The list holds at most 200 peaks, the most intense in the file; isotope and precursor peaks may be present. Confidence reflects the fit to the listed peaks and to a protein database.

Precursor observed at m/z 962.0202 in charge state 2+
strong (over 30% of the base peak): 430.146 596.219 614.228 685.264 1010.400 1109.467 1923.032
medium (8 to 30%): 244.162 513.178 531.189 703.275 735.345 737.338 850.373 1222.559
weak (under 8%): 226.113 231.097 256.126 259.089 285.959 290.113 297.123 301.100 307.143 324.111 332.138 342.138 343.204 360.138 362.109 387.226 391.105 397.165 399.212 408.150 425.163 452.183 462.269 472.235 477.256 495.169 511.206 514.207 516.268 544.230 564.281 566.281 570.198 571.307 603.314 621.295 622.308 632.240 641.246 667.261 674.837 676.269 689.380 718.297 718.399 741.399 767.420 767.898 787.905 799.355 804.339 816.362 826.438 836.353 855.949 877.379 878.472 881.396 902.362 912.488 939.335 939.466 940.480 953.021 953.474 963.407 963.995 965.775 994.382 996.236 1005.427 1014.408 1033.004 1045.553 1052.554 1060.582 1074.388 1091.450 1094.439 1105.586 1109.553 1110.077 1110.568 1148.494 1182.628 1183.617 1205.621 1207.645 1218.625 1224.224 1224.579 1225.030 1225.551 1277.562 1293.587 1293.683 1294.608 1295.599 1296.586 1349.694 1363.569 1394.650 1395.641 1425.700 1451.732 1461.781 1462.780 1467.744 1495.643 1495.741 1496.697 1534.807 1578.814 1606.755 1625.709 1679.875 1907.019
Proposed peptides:
1) VIDKDGIHNLENIAFPK, probability 0.90
PTMs: none
Formula: C87H139N23O26
Calculated monoisotopic mass: 1922.0262 Da
Precursor error: -0.2 ppm
Share of listed intensity explained: 19%
Backbone bonds with an ion: 10 of 16
From protein: Proteasome subunit beta type-2 (Psmb2, Q9R1P3)
Neutral mass: 1922.026 Da
Order not shown by the fragments: D3-K4, G6-I7, N9-L10, E11-N12, A14-F15, P16-K17
Fragment ions:
1923.032: parent
244.162: y2
741.399: b7
674.837: b12++
1679.875: b15
855.949: y15++
462.269: y4
1182.628: y10
953.021: parent-H2O++
912.488: y16++
878.472: b8
571.307: b5
1045.553: y9
1105.586: b10
1578.814: y14-NH3
1461.781: b13
1467.744: y13

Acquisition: The sample analysed here came from Mus musculus. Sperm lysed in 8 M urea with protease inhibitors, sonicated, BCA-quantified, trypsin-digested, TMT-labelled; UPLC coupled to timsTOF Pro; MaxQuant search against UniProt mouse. Recorded for this sample: material: sperm from caudal epididymis; time: 8 weeks old; multiplexed genotypes: Tmem232 knockout and wild type. Peptides were produced with trypsin as the protease. MS instrument: timsTOF Pro. Multiply charged fragments may be listed at their singly charged m/z, since the data were charge-deconvoluted.